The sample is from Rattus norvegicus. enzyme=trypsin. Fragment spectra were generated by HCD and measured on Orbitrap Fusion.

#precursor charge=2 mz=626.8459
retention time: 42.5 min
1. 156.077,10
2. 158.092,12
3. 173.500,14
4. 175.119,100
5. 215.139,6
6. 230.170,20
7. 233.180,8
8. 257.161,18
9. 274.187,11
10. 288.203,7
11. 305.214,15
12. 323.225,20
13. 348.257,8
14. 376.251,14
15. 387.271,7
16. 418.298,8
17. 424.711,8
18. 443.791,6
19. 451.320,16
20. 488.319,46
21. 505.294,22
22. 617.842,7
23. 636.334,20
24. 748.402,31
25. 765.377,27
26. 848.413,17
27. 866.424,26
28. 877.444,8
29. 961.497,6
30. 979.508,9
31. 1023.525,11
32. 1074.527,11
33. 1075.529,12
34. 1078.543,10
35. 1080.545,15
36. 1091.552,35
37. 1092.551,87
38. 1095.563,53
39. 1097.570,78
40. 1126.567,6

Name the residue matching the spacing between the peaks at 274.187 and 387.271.
With a residue mass of 113.084, leucine or isoleucine (L/I) matches the gap of 113.084.

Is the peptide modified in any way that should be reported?
Yes; a TMTpro tag on the N-terminus.

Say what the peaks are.
158.09 y1-NH3, 175.12 y1, 215.14 internal-TL, 257.16 y2-NH3, 274.19 y2, 305.21 whole tag, 348.26 a1, 376.25 b1, 387.27 y3, 488.32 y4, 505.29 b2, 617.84 prec-H2O^2, 636.33 b3, 748.40 y6, 765.38 b4, 848.41 b5-H2O, 866.42 b5, 877.44 y7, 961.50 b6-H2O, 979.51 b6

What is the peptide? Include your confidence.
(+304.21)-AEMETLVR (very high)

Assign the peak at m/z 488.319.
The ion y4 gives the peak at m/z 488.319; it corresponds to the last 4 residues (TLVR), charge 1+.

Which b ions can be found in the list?
b1, b2, b3, b4, b5 and b6.